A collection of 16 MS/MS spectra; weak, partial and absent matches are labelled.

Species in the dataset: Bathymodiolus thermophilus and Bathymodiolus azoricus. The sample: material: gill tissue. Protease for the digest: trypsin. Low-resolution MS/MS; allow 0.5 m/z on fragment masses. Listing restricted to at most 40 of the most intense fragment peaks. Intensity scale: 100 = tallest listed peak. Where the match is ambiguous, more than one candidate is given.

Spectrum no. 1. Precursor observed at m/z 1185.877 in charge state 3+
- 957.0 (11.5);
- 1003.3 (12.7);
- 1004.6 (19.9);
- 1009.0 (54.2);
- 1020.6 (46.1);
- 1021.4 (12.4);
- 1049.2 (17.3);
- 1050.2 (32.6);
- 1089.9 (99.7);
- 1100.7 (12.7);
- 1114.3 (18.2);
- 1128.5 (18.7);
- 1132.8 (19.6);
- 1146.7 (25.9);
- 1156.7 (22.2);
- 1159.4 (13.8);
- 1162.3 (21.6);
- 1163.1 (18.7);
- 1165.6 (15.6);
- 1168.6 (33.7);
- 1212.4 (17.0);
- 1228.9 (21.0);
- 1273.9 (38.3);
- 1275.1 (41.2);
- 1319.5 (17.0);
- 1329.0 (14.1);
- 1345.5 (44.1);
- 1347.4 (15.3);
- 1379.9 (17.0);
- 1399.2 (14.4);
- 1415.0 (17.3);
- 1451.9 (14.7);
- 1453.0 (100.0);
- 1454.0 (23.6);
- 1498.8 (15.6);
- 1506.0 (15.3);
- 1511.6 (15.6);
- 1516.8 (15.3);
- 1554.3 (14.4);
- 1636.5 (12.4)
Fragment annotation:
  1089.9 b(22)(2+)
  1020.6 y(19)(2+)
  1146.7 b(23)(2+)
  1516.8 b(15)
  1554.3 b(30)(2+)
Top hit: TIAENTNTGTELGTLSTTDADANDTFTYTSSNTK - toss-up, 60%; alternatively anything else - toss-up, 40%

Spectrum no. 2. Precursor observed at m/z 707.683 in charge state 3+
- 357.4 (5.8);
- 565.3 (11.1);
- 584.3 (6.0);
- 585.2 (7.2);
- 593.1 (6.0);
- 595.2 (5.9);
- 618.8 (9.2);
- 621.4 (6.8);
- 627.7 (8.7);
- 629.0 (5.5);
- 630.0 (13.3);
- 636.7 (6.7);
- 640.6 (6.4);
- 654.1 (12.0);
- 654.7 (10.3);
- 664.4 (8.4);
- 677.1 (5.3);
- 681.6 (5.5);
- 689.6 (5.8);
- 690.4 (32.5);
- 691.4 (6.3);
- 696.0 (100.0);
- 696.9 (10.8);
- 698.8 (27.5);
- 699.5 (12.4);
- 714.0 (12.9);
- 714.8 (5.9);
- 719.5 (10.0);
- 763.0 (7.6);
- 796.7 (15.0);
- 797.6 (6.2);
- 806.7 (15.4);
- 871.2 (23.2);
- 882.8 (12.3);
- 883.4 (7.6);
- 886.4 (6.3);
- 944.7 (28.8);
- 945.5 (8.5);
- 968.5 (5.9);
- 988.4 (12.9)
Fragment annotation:
  796.7 y(7)
  714.0 b(14)(2+)
  988.4 b(19)(2+)
  882.8 b(17)(2+)
  719.5 y(14)-H2O(2+)
  618.8 b(12)-H2O(2+)
  627.7 b(12)(2+)
  797.6 y(7) M+1
  968.5 y(9)
  357.4 y(3)
Top hit: NTFESSGSDEVTATPQIPIK - toss-up, 60%; alternatively anything else - toss-up, 40%

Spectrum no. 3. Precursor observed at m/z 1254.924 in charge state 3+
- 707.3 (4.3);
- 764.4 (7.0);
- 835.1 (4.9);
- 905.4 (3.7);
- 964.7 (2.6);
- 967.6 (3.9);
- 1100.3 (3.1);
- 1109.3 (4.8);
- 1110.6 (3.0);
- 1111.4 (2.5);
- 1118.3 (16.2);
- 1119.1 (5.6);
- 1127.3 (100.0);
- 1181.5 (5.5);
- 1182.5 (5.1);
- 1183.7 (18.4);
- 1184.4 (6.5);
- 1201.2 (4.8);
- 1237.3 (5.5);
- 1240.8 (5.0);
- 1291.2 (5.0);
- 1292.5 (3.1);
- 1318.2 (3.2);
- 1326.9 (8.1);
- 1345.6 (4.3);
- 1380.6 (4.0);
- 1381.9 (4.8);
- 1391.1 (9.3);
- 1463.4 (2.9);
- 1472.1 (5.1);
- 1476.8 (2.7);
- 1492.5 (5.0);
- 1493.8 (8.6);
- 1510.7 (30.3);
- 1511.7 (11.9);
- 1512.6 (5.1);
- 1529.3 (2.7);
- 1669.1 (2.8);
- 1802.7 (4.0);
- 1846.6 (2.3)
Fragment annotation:
  1127.3 y(22)(2+)
  1510.7 b(13)
  1183.7 y(23)(2+)
  1118.3 y(22)-H2O(2+)
  1511.7 b(13) M+1
  1391.1 y(27)(2+)
  1493.8 b(13)-NH3
  1326.9 y(26)(2+)
  764.4 y(7)
  1181.5 y(12)
  1472.1 y(28)(2+)
  1240.8 y(24)(2+)
  1291.2 y(25)(2+)
  835.1 y(16)(2+)
  1201.2 b(22)-H2O(2+)
  1380.6 b(12)-NH3
  1110.6 y(11)
  1463.4 y(28)-H2O(2+)
  964.7 y(19)(2+)
Top hit: YSVENNLYQATNIPNNTGTPVQYAGSTTGPGYNEK - very likely, 90%
Elemental formula: C163H244N44O59

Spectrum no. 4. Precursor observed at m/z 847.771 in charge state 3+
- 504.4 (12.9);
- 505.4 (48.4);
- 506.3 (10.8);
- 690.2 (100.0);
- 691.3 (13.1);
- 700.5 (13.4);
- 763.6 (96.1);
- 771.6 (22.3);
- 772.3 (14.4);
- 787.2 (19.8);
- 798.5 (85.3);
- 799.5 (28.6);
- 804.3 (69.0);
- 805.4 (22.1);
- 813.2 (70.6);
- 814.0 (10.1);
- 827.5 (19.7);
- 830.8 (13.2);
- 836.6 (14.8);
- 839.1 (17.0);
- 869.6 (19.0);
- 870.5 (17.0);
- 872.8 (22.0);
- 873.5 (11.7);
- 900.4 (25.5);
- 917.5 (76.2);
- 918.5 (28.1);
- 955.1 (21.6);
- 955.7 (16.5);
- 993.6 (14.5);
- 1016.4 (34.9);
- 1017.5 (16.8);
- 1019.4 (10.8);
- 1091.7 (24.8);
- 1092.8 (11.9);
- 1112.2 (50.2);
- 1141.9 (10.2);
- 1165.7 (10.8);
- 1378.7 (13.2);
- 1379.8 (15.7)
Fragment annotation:
  690.2 b(14)(2+)
  763.6 b(15)(2+)
  798.5 b(8)
  917.5 y(9)
  813.2 b(16)(2+)
  804.3 y(8)
  1112.2 b(22)(2+)
  505.4 b(5)
  1016.4 y(10)
  799.5 b(8) M+1
  918.5 y(9) M+1
  900.4 y(9)-NH3
  1091.7 b(11)
  805.4 y(8) M+1
  872.8 y(17)(2+)
  955.1 b(19)(2+)
  869.6 b(17)(2+)
  1017.5 y(10) M+1
  1378.7 b(14)
  504.4 y(5)
  1092.8 b(11) M+1
  506.3 b(5) M+1
  1019.4 y(20)(2+) or b(20)(2+)
  1165.7 y(23)(2+)
Top hit: NPPPVPPVPPVTEGFVINGENAGDK - very likely, 90%
Elemental formula: C115H177N29O36

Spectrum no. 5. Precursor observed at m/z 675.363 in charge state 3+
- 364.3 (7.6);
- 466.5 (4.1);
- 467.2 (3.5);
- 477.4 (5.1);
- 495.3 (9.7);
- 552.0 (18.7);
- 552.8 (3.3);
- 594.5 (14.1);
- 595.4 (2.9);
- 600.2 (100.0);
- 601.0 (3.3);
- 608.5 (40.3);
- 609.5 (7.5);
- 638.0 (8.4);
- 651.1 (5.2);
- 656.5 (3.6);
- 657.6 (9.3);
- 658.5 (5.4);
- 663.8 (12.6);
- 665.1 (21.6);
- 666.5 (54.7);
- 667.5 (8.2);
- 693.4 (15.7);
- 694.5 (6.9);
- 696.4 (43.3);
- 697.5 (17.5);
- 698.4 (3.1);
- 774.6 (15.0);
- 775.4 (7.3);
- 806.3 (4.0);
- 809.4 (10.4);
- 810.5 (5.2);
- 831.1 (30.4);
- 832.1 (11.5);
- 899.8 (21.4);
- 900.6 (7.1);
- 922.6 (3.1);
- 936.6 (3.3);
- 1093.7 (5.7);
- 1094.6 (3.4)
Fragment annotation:
  600.2 y(15)(3+)
  666.5 y(11)(2+)
  696.4 y(5)
  608.5 b(11)(2+)
  831.1 y(14)(2+)
  665.1 b(12)(2+)
  899.8 y(15)(2+)
  552.0 b(10)(2+)
  697.5 y(5) M+1
  693.4 b(6)
  774.6 y(13)(2+)
  809.4 y(6)
  495.3 b(9)(2+)
  657.6 y(11)-H2O(2+)
  638.0 y(16)(3+)
  364.3 b(3)
  694.5 b(6) M+1
  1093.7 y(9)
  810.5 y(6) M+1
  477.4 b(4)
  466.5 b(8)(2+)
  467.2 y(3)-H2O
  1094.6 y(9) M+1
  922.6 y(7)
Top hit: ILHITDTHGNLLPNYFR - near certain, 99%
Elemental formula: C93H142N26O25

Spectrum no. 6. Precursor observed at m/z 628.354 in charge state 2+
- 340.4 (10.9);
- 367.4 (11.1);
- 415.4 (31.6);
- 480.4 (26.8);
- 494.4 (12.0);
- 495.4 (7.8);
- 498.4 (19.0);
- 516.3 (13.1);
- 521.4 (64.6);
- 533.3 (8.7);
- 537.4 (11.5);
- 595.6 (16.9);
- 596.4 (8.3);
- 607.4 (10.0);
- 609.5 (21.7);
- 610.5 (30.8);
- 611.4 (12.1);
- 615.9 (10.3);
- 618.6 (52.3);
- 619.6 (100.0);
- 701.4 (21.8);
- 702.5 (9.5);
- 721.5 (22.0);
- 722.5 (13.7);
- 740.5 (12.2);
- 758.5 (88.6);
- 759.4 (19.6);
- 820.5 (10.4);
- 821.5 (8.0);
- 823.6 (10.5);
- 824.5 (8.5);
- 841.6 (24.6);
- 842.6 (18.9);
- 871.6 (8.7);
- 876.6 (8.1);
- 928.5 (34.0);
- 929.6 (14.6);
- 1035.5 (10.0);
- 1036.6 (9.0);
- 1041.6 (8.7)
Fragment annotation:
  619.6 parent-H2O(2+)
  758.5 y(8)
  521.4 y(11)(2+)
  928.5 y(10)
  415.4 y(4)
  480.4 b(5)-H2O
  841.6 b(9)
  701.4 y(7)
  759.4 y(8) M+1
  498.4 b(5)
  929.6 y(10) M+1
  516.3 y(5)
  740.5 b(8)
  537.4 b(6)-H2O
  367.4 b(4)-H2O
  823.6 b(9)-H2O
  1035.5 b(11)-NH3
  702.5 y(7) M+1
  1041.6 y(11)
  871.6 y(9)
Top hit: LTIGLGGQTPNGK - near certain, 99%
Elemental formula: C54H94N16O18

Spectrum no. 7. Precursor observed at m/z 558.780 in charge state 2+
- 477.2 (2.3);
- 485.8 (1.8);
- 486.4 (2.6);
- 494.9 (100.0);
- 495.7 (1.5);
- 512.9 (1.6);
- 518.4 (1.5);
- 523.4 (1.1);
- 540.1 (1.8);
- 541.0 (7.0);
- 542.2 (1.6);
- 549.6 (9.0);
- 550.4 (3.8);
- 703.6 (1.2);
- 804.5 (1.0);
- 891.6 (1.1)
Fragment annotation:
  494.9 y(9)(2+)
  549.6 parent-H2O(2+)
Top hit: GAPSTNEEALK - very likely, 90%
Elemental formula: C46H77N13O19

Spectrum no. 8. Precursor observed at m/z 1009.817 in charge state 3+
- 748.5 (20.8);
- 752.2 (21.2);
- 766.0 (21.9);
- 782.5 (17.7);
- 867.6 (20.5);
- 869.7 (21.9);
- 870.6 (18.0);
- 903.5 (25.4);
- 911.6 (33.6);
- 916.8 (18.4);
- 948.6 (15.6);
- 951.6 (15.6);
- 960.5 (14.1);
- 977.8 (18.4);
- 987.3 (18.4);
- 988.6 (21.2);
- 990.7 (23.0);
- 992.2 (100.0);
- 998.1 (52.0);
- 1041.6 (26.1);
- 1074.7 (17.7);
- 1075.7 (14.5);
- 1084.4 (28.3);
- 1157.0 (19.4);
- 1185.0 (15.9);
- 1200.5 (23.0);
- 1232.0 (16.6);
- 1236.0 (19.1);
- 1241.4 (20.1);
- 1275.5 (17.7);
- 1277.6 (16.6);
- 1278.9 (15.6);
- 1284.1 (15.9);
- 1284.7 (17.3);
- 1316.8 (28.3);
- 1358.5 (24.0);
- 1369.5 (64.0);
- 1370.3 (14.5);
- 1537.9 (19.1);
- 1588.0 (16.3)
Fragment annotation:
  1369.5 b(27)(2+)
  911.6 y(9)
  1084.4 y(21)(2+)
  748.5 y(8)
  867.6 y(17)(2+)
  1537.9 b(15)
  977.8 b(20)(2+)
  1074.7 y(10)
  1277.6 b(13)-NH3
  1185.0 y(23)(2+)
  1284.1 b(25)(2+)
  1075.7 y(10) M+1
Top hit: ISSLASTSNFTNAGWGSGNTYYTVSGIGSK - very likely, 90%
Elemental formula: C132H199N35O47

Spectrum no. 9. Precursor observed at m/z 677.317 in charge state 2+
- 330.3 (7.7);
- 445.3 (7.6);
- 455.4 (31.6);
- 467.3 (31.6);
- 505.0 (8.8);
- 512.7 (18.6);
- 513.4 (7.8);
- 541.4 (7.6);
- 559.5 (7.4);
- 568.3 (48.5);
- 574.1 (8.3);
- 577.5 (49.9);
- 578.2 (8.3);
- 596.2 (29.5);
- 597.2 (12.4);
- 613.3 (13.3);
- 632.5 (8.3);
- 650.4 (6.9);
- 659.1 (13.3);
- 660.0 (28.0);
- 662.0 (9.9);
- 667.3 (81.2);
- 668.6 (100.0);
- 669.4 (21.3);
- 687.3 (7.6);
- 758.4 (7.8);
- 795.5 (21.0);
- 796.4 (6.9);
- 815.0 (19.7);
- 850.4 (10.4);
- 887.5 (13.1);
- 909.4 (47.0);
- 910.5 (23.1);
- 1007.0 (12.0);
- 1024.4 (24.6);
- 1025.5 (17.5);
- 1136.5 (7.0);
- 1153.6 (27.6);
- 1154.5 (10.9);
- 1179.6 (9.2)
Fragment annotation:
  668.6 parent-H2O(2+)
  667.3 y(5)
  577.5 y(9)(2+)
  568.3 y(9)-H2O(2+)
  909.4 y(7)
  455.4 y(7)(2+)
  467.3 y(3)
  596.2 y(4)
  1153.6 y(9)
  1024.4 y(8)
  910.5 y(7) M+1
  795.5 y(6)
  1025.5 y(8) M+1
  887.5 b(8)
  597.2 y(4) M+1
  1154.5 y(9) M+1
  1179.6 b(10)
  758.4 b(7)
  330.3 b(3)
  445.3 b(4)
  541.4 b(5)-H2O
  687.3 b(6)
  559.5 b(5)
  1136.5 y(9)-NH3
  650.4 y(5)-NH3
  796.4 y(6) M+1
Top hit: SLEDNKAEYER - near certain, 99%
Elemental formula: C56H88N16O23

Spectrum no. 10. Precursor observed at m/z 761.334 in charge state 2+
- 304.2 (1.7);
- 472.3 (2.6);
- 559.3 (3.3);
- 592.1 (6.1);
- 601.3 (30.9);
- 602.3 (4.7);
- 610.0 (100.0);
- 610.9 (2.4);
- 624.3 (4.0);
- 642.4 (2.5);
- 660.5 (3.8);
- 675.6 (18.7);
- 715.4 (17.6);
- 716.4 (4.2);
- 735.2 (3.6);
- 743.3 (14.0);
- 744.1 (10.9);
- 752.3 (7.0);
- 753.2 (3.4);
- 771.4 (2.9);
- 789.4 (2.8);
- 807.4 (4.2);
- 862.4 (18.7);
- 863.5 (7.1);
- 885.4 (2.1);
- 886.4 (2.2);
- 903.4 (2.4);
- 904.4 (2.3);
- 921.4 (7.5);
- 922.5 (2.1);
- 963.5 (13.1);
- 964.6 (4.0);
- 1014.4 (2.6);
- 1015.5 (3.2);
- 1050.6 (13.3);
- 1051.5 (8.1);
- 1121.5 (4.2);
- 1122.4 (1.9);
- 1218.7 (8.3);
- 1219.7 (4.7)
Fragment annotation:
  610.0 y(11)(2+)
  601.3 y(5)
  675.6 y(12)(2+)
  862.4 y(7)
  715.4 y(6)
  1050.6 y(9)
  963.5 y(8)
  1218.7 y(11)
  1051.5 y(9) M+1
  921.4 b(9)
  863.5 y(7) M+1
  1219.7 y(11) M+1
  602.3 y(5) M+1
  716.4 y(6) M+1
  807.4 b(8)
  1121.5 y(10)
  964.6 y(8) M+1
  559.3 b(6)
  789.4 b(8)-H2O
  472.3 b(5)
  642.4 b(7)-H2O
  903.4 b(9)-H2O
  922.5 b(9) M+1
  1122.4 y(10) M+1
Top hit: GDMPASTFNPEAER - near certain, 99%
Elemental formula: C63H96N18O24S

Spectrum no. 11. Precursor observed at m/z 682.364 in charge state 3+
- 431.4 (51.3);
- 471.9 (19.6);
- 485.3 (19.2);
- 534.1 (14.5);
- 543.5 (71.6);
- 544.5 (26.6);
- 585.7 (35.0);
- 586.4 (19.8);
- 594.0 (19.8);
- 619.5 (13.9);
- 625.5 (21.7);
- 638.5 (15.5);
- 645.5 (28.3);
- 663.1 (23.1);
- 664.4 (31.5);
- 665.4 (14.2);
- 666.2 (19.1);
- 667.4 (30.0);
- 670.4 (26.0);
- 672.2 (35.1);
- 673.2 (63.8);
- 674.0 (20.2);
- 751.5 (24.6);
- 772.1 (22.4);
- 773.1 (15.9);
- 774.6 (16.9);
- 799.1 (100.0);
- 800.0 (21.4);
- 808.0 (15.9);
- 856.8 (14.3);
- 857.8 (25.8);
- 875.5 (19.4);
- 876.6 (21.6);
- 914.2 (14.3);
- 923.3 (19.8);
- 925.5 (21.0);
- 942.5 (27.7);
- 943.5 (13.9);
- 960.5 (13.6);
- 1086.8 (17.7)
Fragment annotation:
  799.1 b(17)-H2O(2+)
  543.5 y(10)(2+)
  431.4 y(4)
  667.4 b(8)-H2O
  645.5 y(6)
  544.5 y(5)
  857.8 b(18)(2+)
  751.5 b(16)(2+)
  772.1 y(15)-H2O(2+)
  586.4 b(7)
  594.0 y(11)(2+)
  923.3 y(19)(2+)
  471.9 b(11)-H2O(2+)
  875.5 y(8)
  485.3 b(6)
  774.6 y(7)
  808.0 b(17)(2+)
  960.5 b(11)
Top hit: AEAGGVTVSSTPLTETIVNAK - near certain, 99%
Elemental formula: C87H149N23O33

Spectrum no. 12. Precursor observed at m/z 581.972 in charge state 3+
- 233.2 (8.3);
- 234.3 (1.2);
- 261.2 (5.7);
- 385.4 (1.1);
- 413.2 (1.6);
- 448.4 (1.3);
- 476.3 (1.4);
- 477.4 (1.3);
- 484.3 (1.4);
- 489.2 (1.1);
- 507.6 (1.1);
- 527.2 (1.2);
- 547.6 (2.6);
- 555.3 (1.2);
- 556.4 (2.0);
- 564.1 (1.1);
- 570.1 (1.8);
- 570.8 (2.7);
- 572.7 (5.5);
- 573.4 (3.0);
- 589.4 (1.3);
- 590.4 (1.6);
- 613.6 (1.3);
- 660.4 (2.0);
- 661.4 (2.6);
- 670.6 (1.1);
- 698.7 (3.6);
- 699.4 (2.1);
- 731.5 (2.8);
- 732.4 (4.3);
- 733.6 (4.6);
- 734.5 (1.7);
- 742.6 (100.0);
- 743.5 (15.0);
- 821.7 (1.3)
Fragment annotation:
  742.6 y(15)(2+)
  233.2 a(2)
  261.2 b(2)
  661.4 y(13)-H2O(2+)
  556.4 y(10)(2+)
Top hit: FISGNGGTQHIVSDALK - very likely, 90%
Elemental formula: C76H122N22O25

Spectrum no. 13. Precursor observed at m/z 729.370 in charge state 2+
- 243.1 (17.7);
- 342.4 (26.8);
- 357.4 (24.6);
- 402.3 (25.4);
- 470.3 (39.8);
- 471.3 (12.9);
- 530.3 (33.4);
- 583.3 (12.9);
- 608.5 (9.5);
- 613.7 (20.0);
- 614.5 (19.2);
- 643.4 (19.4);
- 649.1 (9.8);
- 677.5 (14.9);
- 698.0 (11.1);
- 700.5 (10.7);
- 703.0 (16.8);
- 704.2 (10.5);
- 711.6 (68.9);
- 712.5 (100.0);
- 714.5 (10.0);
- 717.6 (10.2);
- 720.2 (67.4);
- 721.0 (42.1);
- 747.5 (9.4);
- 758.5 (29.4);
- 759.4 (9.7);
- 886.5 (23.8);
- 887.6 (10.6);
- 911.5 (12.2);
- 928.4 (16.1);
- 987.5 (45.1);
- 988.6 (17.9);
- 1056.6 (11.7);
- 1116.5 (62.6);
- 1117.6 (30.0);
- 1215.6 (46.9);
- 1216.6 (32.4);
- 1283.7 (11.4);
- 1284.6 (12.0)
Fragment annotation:
  720.2 parent-H2O(2+)
  1116.5 y(9)
  1215.6 y(10)
  987.5 y(8)
  530.3 y(4)
  1216.6 y(10) M+1
  1117.6 y(9) M+1
  758.5 y(6)
  342.4 b(3)
  402.3 y(3)
  886.5 y(7)
  643.4 y(5)
  988.6 y(8) M+1
  243.1 b(2)
  928.4 b(8)
  1056.6 b(9)
  1283.7 b(11)
  887.6 y(7) M+1
  759.4 y(6) M+1
  608.5 y(10)(2+)
Top hit: NQVETQDLQNLR - near certain, 99%
Elemental formula: C59H100N20O23

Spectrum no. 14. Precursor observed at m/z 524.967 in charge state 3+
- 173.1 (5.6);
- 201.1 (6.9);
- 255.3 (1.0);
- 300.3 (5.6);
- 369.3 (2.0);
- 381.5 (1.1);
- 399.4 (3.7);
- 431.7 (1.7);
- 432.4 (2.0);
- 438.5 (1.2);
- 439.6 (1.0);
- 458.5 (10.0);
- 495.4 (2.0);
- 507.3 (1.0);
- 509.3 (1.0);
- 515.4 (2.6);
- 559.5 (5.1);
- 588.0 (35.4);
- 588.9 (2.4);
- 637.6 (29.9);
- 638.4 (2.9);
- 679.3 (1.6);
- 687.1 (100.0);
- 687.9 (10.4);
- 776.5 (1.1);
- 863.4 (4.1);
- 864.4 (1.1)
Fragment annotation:
  687.1 y(14)(2+)
  588.0 y(12)(2+)
  637.6 y(13)(2+)
  458.5 y(14)(3+) or y(8)-NH3(2+)
  201.1 b(2)
  300.3 b(3)
  173.1 a(2)
  559.5 y(11)(2+)
  399.4 b(4)
Top hit: TVVVGAGGASNIFKPR - very likely, 90%
Elemental formula: C70H117N21O20

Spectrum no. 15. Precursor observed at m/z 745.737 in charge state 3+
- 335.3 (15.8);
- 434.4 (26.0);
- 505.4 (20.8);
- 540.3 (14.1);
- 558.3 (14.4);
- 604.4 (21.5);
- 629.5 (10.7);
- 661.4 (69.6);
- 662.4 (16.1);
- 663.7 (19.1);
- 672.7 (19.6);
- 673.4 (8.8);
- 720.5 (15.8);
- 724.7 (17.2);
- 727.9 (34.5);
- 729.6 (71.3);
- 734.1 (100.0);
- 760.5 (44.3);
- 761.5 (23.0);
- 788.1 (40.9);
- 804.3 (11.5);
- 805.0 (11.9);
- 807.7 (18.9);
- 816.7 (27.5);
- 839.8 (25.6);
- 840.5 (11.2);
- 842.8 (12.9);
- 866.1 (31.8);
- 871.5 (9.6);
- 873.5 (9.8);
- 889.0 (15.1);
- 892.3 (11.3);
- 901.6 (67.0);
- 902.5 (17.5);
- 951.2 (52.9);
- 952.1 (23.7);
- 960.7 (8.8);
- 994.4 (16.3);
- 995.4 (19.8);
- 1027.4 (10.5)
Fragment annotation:
  729.6 b(16)-H2O(2+)
  661.4 y(7)
  901.6 b(20)(2+)
  951.2 b(21)(2+)
  760.5 y(8)
  788.1 b(17)(2+)
  866.1 b(19)(2+)
  816.7 b(18)(2+)
  434.4 y(4)
  839.8 y(17)(2+)
  761.5 y(8) M+1
  604.4 y(6)
  505.4 y(5)
  662.4 y(7) M+1
  335.3 y(3)
  889.0 y(18)(2+)
  558.3 b(7)
  540.3 b(7)-H2O
  804.3 y(16)(2+)
  629.5 b(8) or b(14)-H2O(2+)
  873.5 y(9)
  871.5 a(11)
  960.7 y(10)
Top hit: GGTATAVANVGQFTSIVGVAVSTK - near certain, 99%
Elemental formula: C97H163N27O33

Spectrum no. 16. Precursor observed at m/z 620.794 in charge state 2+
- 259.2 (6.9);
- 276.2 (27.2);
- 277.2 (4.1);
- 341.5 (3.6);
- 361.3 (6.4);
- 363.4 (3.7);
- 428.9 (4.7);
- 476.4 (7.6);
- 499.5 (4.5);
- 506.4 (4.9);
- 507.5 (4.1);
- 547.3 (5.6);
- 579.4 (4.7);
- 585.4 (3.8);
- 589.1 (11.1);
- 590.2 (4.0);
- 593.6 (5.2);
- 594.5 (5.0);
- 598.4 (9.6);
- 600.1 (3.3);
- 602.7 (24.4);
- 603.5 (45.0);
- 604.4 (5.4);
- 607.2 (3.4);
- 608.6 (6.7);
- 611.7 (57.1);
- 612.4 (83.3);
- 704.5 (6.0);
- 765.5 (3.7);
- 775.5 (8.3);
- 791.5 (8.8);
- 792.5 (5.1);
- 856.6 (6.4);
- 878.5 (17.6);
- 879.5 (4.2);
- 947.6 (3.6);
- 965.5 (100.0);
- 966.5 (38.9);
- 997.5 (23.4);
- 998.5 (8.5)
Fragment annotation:
  965.5 y(9)
  611.7 parent-H2O(2+)
  966.5 y(9) M+1
  276.2 b(2)
  878.5 y(8)
  791.5 y(7)
  476.4 y(4)
  259.2 b(2)-NH3
  361.3 y(3)
  704.5 y(6)
  547.3 y(10)(2+)
  792.5 y(7) M+1
  879.5 y(8) M+1
  363.4 b(3)
  765.5 b(7)
  947.6 y(9)-H2O
Top hit: FQSSSDIDSVR - near certain, 99%
Elemental formula: C51H81N15O21